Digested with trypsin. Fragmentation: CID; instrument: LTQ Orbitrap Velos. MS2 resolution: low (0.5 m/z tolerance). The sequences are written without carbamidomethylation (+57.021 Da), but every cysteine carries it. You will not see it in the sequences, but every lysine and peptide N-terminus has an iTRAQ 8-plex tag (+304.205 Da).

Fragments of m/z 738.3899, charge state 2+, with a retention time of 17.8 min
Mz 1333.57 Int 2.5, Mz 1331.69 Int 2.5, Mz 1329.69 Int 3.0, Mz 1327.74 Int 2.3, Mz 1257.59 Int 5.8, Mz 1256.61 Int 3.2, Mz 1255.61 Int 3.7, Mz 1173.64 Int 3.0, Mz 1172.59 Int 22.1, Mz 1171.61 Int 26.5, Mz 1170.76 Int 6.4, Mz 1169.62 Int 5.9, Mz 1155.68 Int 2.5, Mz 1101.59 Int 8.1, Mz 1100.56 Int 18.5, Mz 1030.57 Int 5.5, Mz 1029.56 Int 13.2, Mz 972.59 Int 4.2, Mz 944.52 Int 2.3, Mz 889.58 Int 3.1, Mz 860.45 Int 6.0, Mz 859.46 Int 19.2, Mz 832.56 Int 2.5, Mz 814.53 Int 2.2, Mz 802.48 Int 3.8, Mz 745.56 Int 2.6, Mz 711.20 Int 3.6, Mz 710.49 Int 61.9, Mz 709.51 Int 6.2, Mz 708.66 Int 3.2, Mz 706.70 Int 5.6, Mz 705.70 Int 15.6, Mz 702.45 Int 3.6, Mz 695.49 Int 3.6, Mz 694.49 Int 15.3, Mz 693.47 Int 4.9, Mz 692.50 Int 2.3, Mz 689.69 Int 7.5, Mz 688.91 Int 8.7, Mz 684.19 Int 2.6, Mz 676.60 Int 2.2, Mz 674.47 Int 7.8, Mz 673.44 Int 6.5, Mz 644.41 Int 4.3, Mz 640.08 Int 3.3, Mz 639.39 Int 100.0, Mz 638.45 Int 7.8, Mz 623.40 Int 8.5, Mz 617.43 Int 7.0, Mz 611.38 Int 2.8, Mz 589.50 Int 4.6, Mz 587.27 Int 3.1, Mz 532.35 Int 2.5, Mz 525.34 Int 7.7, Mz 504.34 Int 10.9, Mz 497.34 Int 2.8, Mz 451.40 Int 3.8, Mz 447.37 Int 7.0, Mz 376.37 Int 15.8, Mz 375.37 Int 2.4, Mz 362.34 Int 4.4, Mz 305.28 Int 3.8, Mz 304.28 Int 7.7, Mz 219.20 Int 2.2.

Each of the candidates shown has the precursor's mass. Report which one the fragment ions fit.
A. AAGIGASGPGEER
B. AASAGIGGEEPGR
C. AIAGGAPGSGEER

The answer is A.

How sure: 99%
Peak annotations:
y(2)+	304.28
b(1)+	376.37
b(2)+	447.37
b(3)+	504.34
y(5)+	587.27
a(4)+	589.50
b(4)+	617.43
y(6)+	644.41
b(5)+	674.47
b(6)+	745.56
y(8)+	802.48
b(7)-H2O+	814.53
b(7)+	832.56
y(9)+	859.46
y(9)+ isotope	860.45
b(8)+	889.58
y(10)+	972.59
y(11)+	1029.56
y(11)+ isotope	1030.57
y(12)+	1100.56
y(12)+ isotope	1101.59